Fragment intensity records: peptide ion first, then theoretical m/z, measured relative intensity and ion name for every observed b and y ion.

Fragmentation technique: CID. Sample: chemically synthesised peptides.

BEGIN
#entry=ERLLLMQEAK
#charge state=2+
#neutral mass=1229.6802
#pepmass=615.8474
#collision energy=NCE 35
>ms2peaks
> mass 218.150, y 100, ann y2
> mass 286.151, y 30, ann b2
> mass 303.649, y 3, ann y5++
> mass 313.205, y 5, ann b5++
> mass 347.193, y 24, ann y3
> mass 360.191, y 3, ann y6++
> mass 378.725, y 3, ann b6++
> mass 399.235, y 15, ann b3
> mass 416.733, y 8, ann y7++
> mass 442.755, y 15, ann b7++
> mass 475.251, y 25, ann y4
> mass 507.276, y 9, ann b8++
> mass 512.319, y 45, ann b4
> mass 542.795, y 17, ann b9++
> mass 606.292, y 60, ann y5
> mass 625.403, y 60, ann b5
> mass 719.376, y 31, ann y6
> mass 756.444, y 68, ann b6
> mass 832.460, y 12, ann y7
> mass 884.502, y 52, ann b7
> mass 945.544, y 31, ann y8
> mass 1013.545, y 86, ann b8
> mass 1084.582, y 30, ann b9
> mass 1101.645, y 15, ann y9
END

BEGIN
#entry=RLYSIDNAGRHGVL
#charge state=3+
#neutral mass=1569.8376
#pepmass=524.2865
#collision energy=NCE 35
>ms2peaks
> mass 213.129, y 1, ann y4++
> mass 217.132, y 1, ann b3++
> mass 231.170, y 4, ann y2
> mass 270.192, y 2, ann b2
> mass 288.192, y 2, ann y3
> mass 291.180, y 1, ann y5++
> mass 317.190, y 1, ann b5++
> mass 319.690, y 7, ann y6++
> mass 355.209, y 15, ann y7++
> mass 374.703, y 3, ann b6++
> mass 412.230, y 59, ann y8++
> mass 425.251, y 8, ann y4
> mass 431.725, y 5, ann b7++
> mass 433.256, y 10, ann b3
> mass 467.243, y 19, ann b8++
> mass 469.744, y 14, ann y9++
> mass 495.754, y 1, ann b9++
> mass 520.288, y 1, ann b4
> mass 569.802, y 1, ann y11++
> mass 573.804, y 17, ann b10++
> mass 581.352, y 5, ann y5
> mass 633.372, y 30, ann b5
> mass 638.373, y 59, ann y6
> mass 642.334, y 37, ann b11++
> mass 651.333, y 3, ann y12++
> mass 670.845, y 100, ann b12++
> mass 707.875, y 4, ann y13++
> mass 709.410, y 17, ann y7
> mass 720.379, y 63, ann b13++
> mass 748.399, y 57, ann b6
> mass 823.453, y 9, ann y8
> mass 862.442, y 16, ann b7
> mass 933.479, y 3, ann b8
> mass 938.480, y 5, ann y9
> mass 990.500, y 1, ann b9
> mass 1051.564, y 1, ann y10
> mass 1138.596, y 1, ann y11
> mass 1146.601, y 1, ann b10
END

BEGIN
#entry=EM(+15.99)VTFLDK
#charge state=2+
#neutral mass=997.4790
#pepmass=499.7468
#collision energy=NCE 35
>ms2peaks
> mass 147.113, y 3, ann y1
> mass 262.140, y 37, ann y2
> mass 277.085, y 3, ann b2
> mass 312.174, y 1, ann y5++
> mass 361.708, y 1, ann y6++
> mass 375.224, y 56, ann y3
> mass 376.154, y 8, ann b3
> mass 435.225, y 1, ann y7++
> mass 477.201, y 2, ann b4
> mass 522.292, y 83, ann y4
> mass 623.340, y 100, ann y5
> mass 624.270, y 22, ann b5
> mass 722.408, y 39, ann y6
> mass 737.354, y 1, ann b6
> mass 852.381, y 2, ann b7
> mass 869.444, y 1, ann y7
END

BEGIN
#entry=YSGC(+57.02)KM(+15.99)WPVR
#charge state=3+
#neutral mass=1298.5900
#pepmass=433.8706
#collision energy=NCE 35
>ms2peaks
> mass 175.119, y 2, ann y1
> mass 186.124, y 2, ann y3++
> mass 251.103, y 18, ann b2
> mass 274.187, y 2, ann y2
> mass 279.163, y 1, ann y4++
> mass 298.628, y 1, ann b5++
> mass 308.124, y 1, ann b3
> mass 352.681, y 4, ann y5++
> mass 371.240, y 31, ann y3
> mass 372.146, y 8, ann b6++
> mass 416.729, y 4, ann y6++
> mass 465.186, y 13, ann b7++
> mass 468.155, y 1, ann b4
> mass 496.744, y 3, ann y7++
> mass 513.712, y 1, ann b8++
> mass 525.255, y 100, ann y8++
> mass 557.319, y 7, ann y4
> mass 563.246, y 1, ann b9++
> mass 568.771, y 60, ann y9++
> mass 596.250, y 3, ann b5
> mass 704.355, y 1, ann y5
> mass 743.285, y 2, ann b6
> mass 832.450, y 1, ann y6
> mass 929.364, y 1, ann b7
> mass 992.480, y 1, ann y7
END

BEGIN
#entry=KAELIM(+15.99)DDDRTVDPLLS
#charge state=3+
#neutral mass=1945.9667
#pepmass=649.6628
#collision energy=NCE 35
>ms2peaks
> mass 200.139, y 1, ann b2
> mass 219.134, y 3, ann y2
> mass 278.179, y 1, ann b5++
> mass 329.182, y 1, ann b3
> mass 332.218, y 1, ann y3
> mass 351.696, y 1, ann b6++
> mass 409.210, y 1, ann b7++
> mass 429.271, y 4, ann y4
> mass 466.723, y 1, ann b8++
> mass 508.275, y 2, ann y9++
> mass 524.237, y 1, ann b9++
> mass 544.298, y 13, ann y5
> mass 555.350, y 2, ann b5
> mass 565.788, y 2, ann y10++
> mass 602.287, y 5, ann b10++
> mass 623.302, y 4, ann y11++
> mass 643.366, y 3, ann y6
> mass 652.811, y 1, ann b11++
> mass 696.819, y 2, ann y12++
> mass 702.345, y 5, ann b12++
> mass 702.385, y 5, ann b6
> mass 744.414, y 2, ann y7
> mass 753.361, y 5, ann y13++
> mass 759.859, y 23, ann b13++
> mass 808.385, y 7, ann b14++
> mass 809.903, y 3, ann y14++
> mass 817.412, y 3, ann b7
> mass 864.927, y 100, ann b15++
> mass 874.425, y 2, ann y15++
> mass 900.515, y 1, ann y8
> mass 909.943, y 6, ann y16++
> mass 921.469, y 28, ann b16++
> mass 932.439, y 1, ann b8
> mass 1015.542, y 1, ann y9
> mass 1047.466, y 1, ann b9
> mass 1130.569, y 1, ann y10
> mass 1203.567, y 1, ann b10
> mass 1245.596, y 1, ann y11
> mass 1304.615, y 1, ann b11
> mass 1392.631, y 1, ann y12
END

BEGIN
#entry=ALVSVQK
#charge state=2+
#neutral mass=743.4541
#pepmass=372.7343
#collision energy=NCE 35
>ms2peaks
> mass 147.113, y 1, ann y1
> mass 185.128, y 33, ann b2
> mass 231.140, y 1, ann y4++
> mass 275.171, y 1, ann y2
> mass 280.674, y 3, ann y5++
> mass 284.197, y 9, ann b3
> mass 337.216, y 1, ann y6++
> mass 461.272, y 21, ann y4
> mass 470.297, y 1, ann b5
> mass 560.340, y 100, ann y5
> mass 598.356, y 3, ann b6
> mass 673.424, y 1, ann y6
END

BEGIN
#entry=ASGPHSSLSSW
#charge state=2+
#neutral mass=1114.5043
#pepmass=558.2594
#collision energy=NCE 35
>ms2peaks
> mass 159.076, y 2, ann b2
> mass 205.097, y 62, ann y1
> mass 216.098, y 1, ann b3
> mass 269.124, y 1, ann b6++
> mass 292.129, y 59, ann y2
> mass 313.151, y 1, ann b4
> mass 369.182, y 1, ann b8++
> mass 379.161, y 15, ann y3
> mass 402.188, y 2, ann y7++
> mass 412.698, y 3, ann b9++
> mass 450.210, y 12, ann b5
> mass 456.215, y 16, ann b10++
> mass 479.225, y 24, ann y9++
> mass 492.245, y 16, ann y4
> mass 522.741, y 10, ann y10++
> mass 537.242, y 6, ann b6
> mass 579.277, y 3, ann y5
> mass 624.274, y 4, ann b7
> mass 666.309, y 8, ann y6
> mass 737.358, y 50, ann b8
> mass 803.368, y 2, ann y7
> mass 824.390, y 85, ann b9
> mass 900.421, y 2, ann y8
> mass 911.422, y 100, ann b10
> mass 957.442, y 4, ann y9
> mass 1044.474, y 1, ann y10
END

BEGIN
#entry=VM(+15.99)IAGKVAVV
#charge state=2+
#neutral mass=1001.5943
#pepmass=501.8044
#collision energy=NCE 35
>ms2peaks
> mass 217.155, y 5, ann y2
> mass 247.111, y 23, ann b2
> mass 258.181, y 1, ann y5++
> mass 288.192, y 2, ann y3
> mass 322.211, y 1, ann y7++
> mass 358.212, y 2, ann b7++
> mass 360.195, y 19, ann b3
> mass 387.260, y 2, ann y4
> mass 393.731, y 16, ann b8++
> mass 431.232, y 14, ann b4
> mass 443.265, y 100, ann b9++
> mass 452.270, y 7, ann y9++
> mass 488.254, y 6, ann b5
> mass 515.355, y 1, ann y5
> mass 572.377, y 15, ann y6
> mass 616.349, y 3, ann b6
> mass 643.414, y 25, ann y7
> mass 715.417, y 5, ann b7
> mass 756.498, y 49, ann y8
> mass 786.454, y 23, ann b8
> mass 885.523, y 17, ann b9
> mass 903.533, y 1, ann y9
END

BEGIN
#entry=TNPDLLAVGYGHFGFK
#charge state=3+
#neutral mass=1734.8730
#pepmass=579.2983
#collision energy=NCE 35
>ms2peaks
> mass 216.098, y 6, ann b2
> mass 294.181, y 1, ann y2
> mass 313.151, y 1, ann b3
> mass 318.169, y 1, ann y5++
> mass 346.679, y 1, ann y6++
> mass 351.203, y 1, ann y3
> mass 428.178, y 1, ann b4
> mass 428.211, y 1, ann y7++
> mass 456.722, y 1, ann y8++
> mass 498.271, y 1, ann y4
> mass 506.256, y 1, ann y9++
> mass 541.262, y 1, ann b5
> mass 541.775, y 2, ann y10++
> mass 598.317, y 1, ann y11++
> mass 635.330, y 1, ann y5
> mass 654.859, y 1, ann y12++
> mass 692.352, y 1, ann y6
> mass 693.346, y 1, ann b13++
> mass 712.372, y 1, ann y13++
> mass 721.857, y 1, ann b14++
> mass 725.383, y 1, ann b7
> mass 760.898, y 100, ann y14++
> mass 795.391, y 1, ann b15++
> mass 817.920, y 1, ann y15++
> mass 824.451, y 1, ann b8
> mass 855.415, y 1, ann y7
> mass 881.473, y 1, ann b9
> mass 912.436, y 1, ann y8
> mass 1011.505, y 1, ann y9
> mass 1044.536, y 1, ann b10
> mass 1082.542, y 1, ann y10
> mass 1101.557, y 1, ann b11
> mass 1195.626, y 1, ann y11
> mass 1308.710, y 1, ann y12
END

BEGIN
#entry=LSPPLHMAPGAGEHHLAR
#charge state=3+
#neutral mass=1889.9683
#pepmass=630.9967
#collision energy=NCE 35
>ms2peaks
> mass 201.123, y 4, ann b2
> mass 246.156, y 8, ann y2
> mass 248.653, y 5, ann y4++
> mass 298.176, y 1, ann b3
> mass 317.183, y 25, ann y5++
> mass 323.190, y 1, ann b6++
> mass 359.240, y 12, ann y3
> mass 381.704, y 2, ann y6++
> mass 388.710, y 1, ann b7++
> mass 395.229, y 2, ann b4
> mass 410.215, y 12, ann y7++
> mass 424.228, y 1, ann b8++
> mass 445.733, y 8, ann y8++
> mass 474.244, y 5, ann y9++
> mass 496.299, y 39, ann y4
> mass 501.265, y 4, ann b10++
> mass 508.313, y 6, ann b5
> mass 522.770, y 69, ann y10++
> mass 536.784, y 6, ann b11++
> mass 558.289, y 83, ann y11++
> mass 623.809, y 30, ann y12++
> mass 633.358, y 4, ann y5
> mass 645.372, y 6, ann b6
> mass 692.339, y 60, ann y13++
> mass 698.346, y 7, ann b14++
> mass 748.881, y 16, ann y14++
> mass 762.401, y 3, ann y6
> mass 776.412, y 9, ann b7
> mass 797.407, y 100, ann y15++
> mass 819.422, y 13, ann y7
> mass 823.417, y 4, ann b16++
> mass 847.449, y 39, ann b8
> mass 858.936, y 6, ann b17++
> mass 889.449, y 10, ann y17++
> mass 890.459, y 7, ann y8
> mass 944.502, y 1, ann b9
> mass 947.481, y 5, ann y9
> mass 1001.524, y 1, ann b10
> mass 1044.533, y 10, ann y10
> mass 1072.561, y 2, ann b11
> mass 1115.570, y 7, ann y11
> mass 1129.582, y 1, ann b12
> mass 1258.625, y 3, ann b13
END

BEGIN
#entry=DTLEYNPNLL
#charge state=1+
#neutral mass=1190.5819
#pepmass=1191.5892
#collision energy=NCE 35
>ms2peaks
> mass 330.166, y 1, ann b3
> mass 359.229, y 1, ann y3
> mass 456.282, y 22, ann y4
> mass 459.209, y 3, ann b4
> mass 570.325, y 15, ann y5
> mass 622.272, y 3, ann b5
> mass 733.388, y 7, ann y6
> mass 736.315, y 18, ann b6
> mass 833.368, y 2, ann b7
> mass 862.430, y 4, ann y7
> mass 947.411, y 5, ann b8
> mass 975.515, y 4, ann y8
> mass 1060.495, y 100, ann b9
> mass 1076.562, y 1, ann y9
END

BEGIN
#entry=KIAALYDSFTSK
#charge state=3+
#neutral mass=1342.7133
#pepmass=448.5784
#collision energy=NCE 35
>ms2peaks
> mass 147.113, y 1, ann y1
> mass 157.115, y 1, ann b3++
> mass 168.100, y 1, ann y3++
> mass 234.145, y 3, ann y2
> mass 241.634, y 1, ann y4++
> mass 242.186, y 2, ann b2
> mass 249.176, y 6, ann b5++
> mass 285.150, y 6, ann y5++
> mass 313.223, y 6, ann b3
> mass 330.708, y 29, ann b6++
> mass 335.193, y 14, ann y3
> mass 342.664, y 18, ann y6++
> mass 384.261, y 22, ann b4
> mass 388.221, y 16, ann b7++
> mass 424.195, y 39, ann y7++
> mass 431.737, y 18, ann b8++
> mass 480.737, y 2, ann y8++
> mass 482.261, y 19, ann y4
> mass 497.345, y 100, ann b5
> mass 505.271, y 4, ann b9++
> mass 516.256, y 1, ann y9++
> mass 551.774, y 1, ann y10++
> mass 555.795, y 3, ann b10++
> mass 569.293, y 28, ann y5
> mass 599.311, y 5, ann b11++
> mass 608.316, y 1, ann y11++
> mass 660.408, y 14, ann b6
> mass 684.320, y 51, ann y6
> mass 775.435, y 5, ann b7
> mass 847.383, y 6, ann y7
> mass 862.467, y 1, ann b8
END

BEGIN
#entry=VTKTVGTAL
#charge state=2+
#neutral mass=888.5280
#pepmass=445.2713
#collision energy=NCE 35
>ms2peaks
> mass 132.102, y 4, ann y1
> mass 201.123, y 31, ann b2
> mass 203.139, y 10, ann y2
> mass 293.682, y 1, ann b6++
> mass 304.187, y 2, ann y3
> mass 329.218, y 4, ann b3
> mass 344.205, y 2, ann b7++
> mass 345.213, y 1, ann y7++
> mass 361.208, y 15, ann y4
> mass 379.724, y 23, ann b8++
> mass 395.737, y 1, ann y8++
> mass 430.266, y 4, ann b4
> mass 460.277, y 3, ann y5
> mass 529.334, y 18, ann b5
> mass 561.324, y 6, ann y6
> mass 586.356, y 4, ann b6
> mass 687.404, y 13, ann b7
> mass 689.419, y 100, ann y7
> mass 758.441, y 24, ann b8
> mass 790.467, y 18, ann y8
END